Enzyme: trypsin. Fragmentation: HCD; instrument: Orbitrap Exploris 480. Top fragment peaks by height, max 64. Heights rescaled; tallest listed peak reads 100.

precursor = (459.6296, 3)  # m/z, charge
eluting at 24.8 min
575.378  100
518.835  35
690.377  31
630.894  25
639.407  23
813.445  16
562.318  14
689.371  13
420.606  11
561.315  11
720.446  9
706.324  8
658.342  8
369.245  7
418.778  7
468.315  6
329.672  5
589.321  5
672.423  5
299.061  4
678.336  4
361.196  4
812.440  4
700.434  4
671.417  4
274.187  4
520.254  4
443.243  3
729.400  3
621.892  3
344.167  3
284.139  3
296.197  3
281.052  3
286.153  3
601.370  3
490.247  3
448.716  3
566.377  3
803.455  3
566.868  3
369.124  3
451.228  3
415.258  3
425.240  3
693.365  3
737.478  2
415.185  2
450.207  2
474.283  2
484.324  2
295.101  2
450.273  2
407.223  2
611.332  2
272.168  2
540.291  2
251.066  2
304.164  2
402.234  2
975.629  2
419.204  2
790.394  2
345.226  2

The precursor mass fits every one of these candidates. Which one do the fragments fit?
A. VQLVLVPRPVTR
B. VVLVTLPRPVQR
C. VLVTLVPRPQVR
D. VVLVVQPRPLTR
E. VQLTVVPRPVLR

E, VQLTVVPRPVLR. b and y ions matched to peaks: 3 for A, 2 for B, 3 for C, 1 for D and 8 for E.

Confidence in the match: 99%
Annotated peaks: 575.378 [y10^2+] | 518.835 [y9^2+] | 630.894 [y11-17^2+] | 639.407 [y11^2+] | 720.446 [y6-17] | 369.245 [y6^2+] | 418.778 [y7^2+] | 468.315 [y8^2+] | 296.197 [int VVP] | 566.377 [y10-18^2+] | 566.868 [y10-17^2+] | 425.240 [b4-17] | 737.478 [y6] | 484.324 [y4]